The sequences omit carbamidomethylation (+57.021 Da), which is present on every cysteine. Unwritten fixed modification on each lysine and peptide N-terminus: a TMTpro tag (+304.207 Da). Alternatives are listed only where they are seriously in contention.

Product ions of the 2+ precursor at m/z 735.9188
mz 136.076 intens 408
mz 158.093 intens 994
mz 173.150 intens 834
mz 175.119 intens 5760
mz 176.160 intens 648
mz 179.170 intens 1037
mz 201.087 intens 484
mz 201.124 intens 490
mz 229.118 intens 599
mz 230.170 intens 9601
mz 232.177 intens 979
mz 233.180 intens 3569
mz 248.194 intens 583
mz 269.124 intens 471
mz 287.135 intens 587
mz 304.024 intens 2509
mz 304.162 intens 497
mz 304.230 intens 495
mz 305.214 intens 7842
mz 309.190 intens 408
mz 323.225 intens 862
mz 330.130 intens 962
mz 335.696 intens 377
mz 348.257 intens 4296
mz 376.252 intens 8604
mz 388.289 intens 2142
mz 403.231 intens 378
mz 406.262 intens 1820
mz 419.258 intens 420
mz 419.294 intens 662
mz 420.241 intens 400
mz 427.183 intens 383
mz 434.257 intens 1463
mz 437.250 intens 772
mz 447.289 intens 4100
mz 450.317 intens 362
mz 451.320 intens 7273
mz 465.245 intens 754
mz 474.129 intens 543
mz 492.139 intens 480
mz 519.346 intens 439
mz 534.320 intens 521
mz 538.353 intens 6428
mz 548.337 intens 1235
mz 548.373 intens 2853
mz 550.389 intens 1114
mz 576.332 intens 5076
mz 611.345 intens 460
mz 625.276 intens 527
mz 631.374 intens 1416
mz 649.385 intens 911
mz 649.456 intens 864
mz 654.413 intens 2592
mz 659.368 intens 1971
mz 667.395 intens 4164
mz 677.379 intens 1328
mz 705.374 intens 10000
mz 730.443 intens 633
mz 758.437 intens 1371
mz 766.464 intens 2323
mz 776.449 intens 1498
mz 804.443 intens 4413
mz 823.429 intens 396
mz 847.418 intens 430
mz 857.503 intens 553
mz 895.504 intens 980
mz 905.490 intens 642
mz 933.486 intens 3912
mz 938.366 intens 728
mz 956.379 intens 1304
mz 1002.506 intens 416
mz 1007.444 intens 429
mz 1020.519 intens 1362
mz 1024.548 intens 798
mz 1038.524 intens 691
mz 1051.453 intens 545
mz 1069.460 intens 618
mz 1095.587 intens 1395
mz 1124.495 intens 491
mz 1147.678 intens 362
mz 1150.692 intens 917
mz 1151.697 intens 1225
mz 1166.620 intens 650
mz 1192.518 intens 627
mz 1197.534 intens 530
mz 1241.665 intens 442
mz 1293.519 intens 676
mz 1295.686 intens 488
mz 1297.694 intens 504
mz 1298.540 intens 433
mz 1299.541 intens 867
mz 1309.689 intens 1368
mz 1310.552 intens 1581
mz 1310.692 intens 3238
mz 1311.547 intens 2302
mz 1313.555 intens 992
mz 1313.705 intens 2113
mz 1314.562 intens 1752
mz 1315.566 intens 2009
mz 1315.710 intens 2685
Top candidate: AAEEVESK (confidence 99%)
PTMs: only the fixed ones
Chemical formula: C51[13C]14H109N11[15N]4O22
Monoisotopic mass: 1469.8223 Da
Precursor error: +0.5 ppm
Cleavages seen: 7 of 7
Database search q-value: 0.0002
Neutral mass: 1469.823 Da
Residues the ladder does not order: none
Matched peaks: 705.374 (b4), 376.252 (b1), 305.214 (tag ion), 451.320 (y1), 538.353 (y2), 576.332 (b3), 804.443 (b5), 348.257 (a1), 667.395 (y3), 447.289 (b2), 933.486 (b6), 766.464 (y4), 776.449 (a5), 1095.587 (y7), 1020.519 (b7), 677.379 (a4), 548.337 (a3), 895.504 (y5), 330.130 (AEE internal), 649.385 (y3-H2O), 1024.548 (y6), 419.294 (a2), 905.490 (a6), 229.118 (EV internal), 201.124 (EV-CO internal), 201.087 (AE internal), 1002.506 (b7-H2O)

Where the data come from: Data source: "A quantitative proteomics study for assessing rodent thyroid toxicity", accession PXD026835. The sample analysed here came from Rattus norvegicus. Sample details: strain: Wistar (RjHan:WI), male; material: liver; fraction: 1. Proteins were cut into peptides with trypsin. MS2 spectra: HCD, acquired on Q Exactive HF.